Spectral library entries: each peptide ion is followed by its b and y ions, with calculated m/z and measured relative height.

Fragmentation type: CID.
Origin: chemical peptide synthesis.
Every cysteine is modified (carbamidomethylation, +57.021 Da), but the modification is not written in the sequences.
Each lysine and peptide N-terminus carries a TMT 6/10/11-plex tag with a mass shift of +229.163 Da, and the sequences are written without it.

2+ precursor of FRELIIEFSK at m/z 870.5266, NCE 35
376.276(40) y1
377.239(13) b1
444.779(5) b5++
463.308(31) y2
501.321(3) b6++
533.340(19) b2
539.839(1) y7++
565.842(7) b7++
604.360(4) y8++
610.376(100) y3
639.376(6) b8++
662.382(16) b3
682.411(15) y9++
739.419(48) y4
775.466(18) b4
852.503(94) y5
888.550(21) b5
965.587(27) y6
1001.635(31) b6
1078.671(37) y7
1130.677(87) b7
1207.714(35) y8
1277.745(17) b8
1363.815(8) y9
1364.778(20) b9

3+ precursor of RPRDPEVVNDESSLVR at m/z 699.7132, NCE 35
274.187(2) y2
320.216(33) b3++
345.693(13) y6++
377.730(100) b4++
386.271(10) b1
387.271(3) y3
426.256(2) b5++
474.303(2) y4
483.324(7) b2
490.777(21) b6++
540.312(7) b7++
559.296(5) y10++
561.336(20) y5
589.846(5) b8++
623.817(3) y11++
639.425(4) b3
646.867(9) b9++
672.344(12) y12++
690.378(40) y6
704.381(18) b10++
754.452(13) b4
768.902(9) b11++
805.405(6) y7
812.418(2) b12++
856.434(20) y15++
912.476(20) b14++
919.448(10) y8
962.010(34) b15++
1018.516(8) y9
1117.585(10) y10
1343.680(90) y12
1458.707(4) y13

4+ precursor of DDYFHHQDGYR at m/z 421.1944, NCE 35
175.119(5) y1
304.807(6) y7+++
319.648(8) y5++
338.182(6) y2
345.197(14) b1
348.829(8) b6+++
353.830(12) y8+++
388.178(17) y6++
391.516(9) b7+++
395.204(30) y3
408.184(100) y9+++
429.858(12) b8+++
446.527(16) y10+++
448.865(6) b9+++
454.211(5) b5++
456.707(62) y7++
460.224(65) b2
503.220(2) b10+++
510.231(10) y4
522.740(30) b6++
530.241(16) y8++
586.770(1) b7++
611.773(1) y9++
623.287(25) b3
638.289(3) y5
770.356(3) b4
775.348(4) y6
907.415(5) b5

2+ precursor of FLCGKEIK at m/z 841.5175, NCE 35
376.276(63) y1
377.239(48) b1
488.334(7) y4++
489.360(52) y2
490.323(41) b2
516.845(12) y5++
532.820(6) b5++
597.341(63) b6++
618.402(21) y3
650.353(22) b3
653.402(66) y7++
707.375(9) b4
975.660(10) y4
1032.682(52) y5
1064.633(26) b5
1192.712(67) y6
1193.675(100) b6
1305.797(58) y7
1306.759(68) b7

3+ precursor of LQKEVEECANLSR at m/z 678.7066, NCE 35
245.143(4) y4++
262.151(2) y2
343.254(13) b1
375.235(4) y3
414.789(24) b3++
471.313(7) b2
479.310(89) b4++
489.278(7) y4
489.719(2) y8++
528.845(67) b5++
560.315(9) y5
593.366(100) b6++
657.887(96) b7++
720.346(37) y6
737.902(33) b8++
773.421(20) b9++
782.404(30) y11++
830.442(57) b10++
846.433(35) y12++
849.388(24) y7
886.984(50) b11++
930.500(48) b12++
978.431(33) y8
1056.682(4) b5
1077.499(22) y9
1206.542(9) y10

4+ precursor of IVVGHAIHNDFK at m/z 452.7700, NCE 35
262.176(1) y2++
343.254(3) b1
352.889(6) b8+++
358.536(2) y7+++
368.239(14) b5++
376.276(32) y1
390.903(20) b9+++
403.758(6) b6++
404.223(15) y8+++
429.245(100) b10+++
442.323(8) b2
445.240(4) y5++
460.300(3) b7++
478.268(7) b11+++
501.782(5) y6++
523.344(27) y2
528.829(25) b8++
537.301(13) y7++
541.391(4) b3
585.851(2) b9++
598.413(11) b4
605.830(3) y8++
634.341(5) y9++
638.371(5) y3
643.364(9) b10++
735.471(1) b5
752.414(2) y4
919.593(2) b7

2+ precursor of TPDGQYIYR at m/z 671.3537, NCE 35
331.218(29) b1
338.182(2) y2
451.266(2) y3
506.248(1) y8++
543.298(81) b3
600.319(1) b4
614.330(2) y4
728.378(10) b5
799.410(100) y6
891.441(13) b6
914.437(2) y7
1004.525(14) b7
1011.489(66) y8
1167.588(9) b8

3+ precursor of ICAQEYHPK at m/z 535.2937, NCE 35
237.168(3) y2++
305.697(5) y3++
343.254(4) b1
376.276(8) y1
387.229(5) y4++
451.750(2) y5++
473.328(100) y2
503.285(5) b2
515.780(6) y6++
551.298(2) y7++
566.276(24) b7++
574.322(6) b3
610.387(6) y3
614.803(2) b8++
631.313(6) y8++
702.381(4) b4
773.451(1) y4
831.423(22) b5
994.487(23) b6

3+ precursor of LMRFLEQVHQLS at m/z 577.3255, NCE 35
484.251(3) y4
510.299(8) b6++
550.790(8) y9++
623.863(36) b8++
692.392(100) b9++
694.361(3) y11++
756.421(31) b10++

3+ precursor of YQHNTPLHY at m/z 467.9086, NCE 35
182.081(20) y1
216.616(2) y3++
265.142(1) y4++
315.666(23) y5++
319.140(15) y2
329.679(33) b3++
372.687(11) y6++
386.701(73) b4++
393.234(2) b1
432.224(17) y3
437.224(58) b5++
441.217(13) y7++
485.751(7) b6++
505.246(2) y8++
521.292(31) b2
529.277(26) y4
542.293(100) b7++
610.822(46) b8++
630.325(26) y5
658.351(9) b3
744.367(15) y6
772.394(2) b4
873.442(3) b5

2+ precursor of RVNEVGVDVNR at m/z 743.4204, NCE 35
289.162(2) y2
386.271(6) b1
388.230(65) y3
414.250(2) b5++
442.761(2) b6++
444.233(2) y8++
485.340(3) b2
492.295(1) b7++
501.254(2) y9++
503.257(4) y4
549.809(31) b8++
550.788(2) y10++
599.383(11) b3
602.326(2) y5
656.365(17) b10++
659.347(6) y6
728.425(22) b4
758.416(20) y7
827.494(3) b5
884.515(3) b6
887.458(3) y8
983.584(6) b7
1001.501(7) y9
1098.610(100) b8
1100.569(13) y10
1197.679(4) b9
1311.722(14) b10

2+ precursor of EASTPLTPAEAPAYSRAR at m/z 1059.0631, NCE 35
359.213(19) b1
402.257(6) y3
430.250(21) b2
489.289(9) y4
517.282(34) b3
594.810(2) y11++
618.330(70) b4
645.333(2) y12++
652.353(2) y5
715.382(32) b5
723.390(2) y6
750.402(26) y14++
800.926(15) y15++
820.442(21) y7
828.466(38) b6
844.442(9) y16++
879.960(89) y17++
891.480(100) y8
929.514(66) b7
936.489(15) b16++
972.007(23) b17++
1020.522(19) y9
1026.567(13) b8
1091.559(4) y10
1097.604(9) b9
1188.612(36) y11
1226.647(77) b10
1289.660(11) y12
1297.684(21) b11
1402.744(4) y13
1465.774(6) b13
1499.797(30) y14
1600.844(4) y15
1628.837(6) b14
1687.876(6) y16
1715.869(2) b15
1758.913(4) y17
1871.970(6) b16
1943.007(15) b17

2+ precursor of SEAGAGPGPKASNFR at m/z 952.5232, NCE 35
317.202(11) b1
322.187(2) y2
436.230(7) y3
446.245(80) b2
517.282(41) b3
523.262(20) y4
524.809(2) y7++
553.319(7) y8++
574.303(68) b4
594.299(32) y5
601.846(34) y9++
630.357(36) y10++
645.341(89) b5
655.877(5) b10++
665.875(25) y11++
691.396(9) b11++
694.386(25) y12++
702.362(89) b6
729.904(100) y13++
734.912(5) b12++
791.933(23) b13++
794.426(27) y14++
799.415(11) b7
856.436(48) b8
865.467(77) b14++
1048.610(39) y7
1105.632(11) y8
1202.684(73) y9
1259.706(95) y10
1310.747(23) b10
1330.743(23) y11
1381.784(18) b11
1387.764(55) y12
1458.802(52) y13
1468.816(7) b12
1582.859(9) b13
1587.844(9) y14
1729.927(39) b14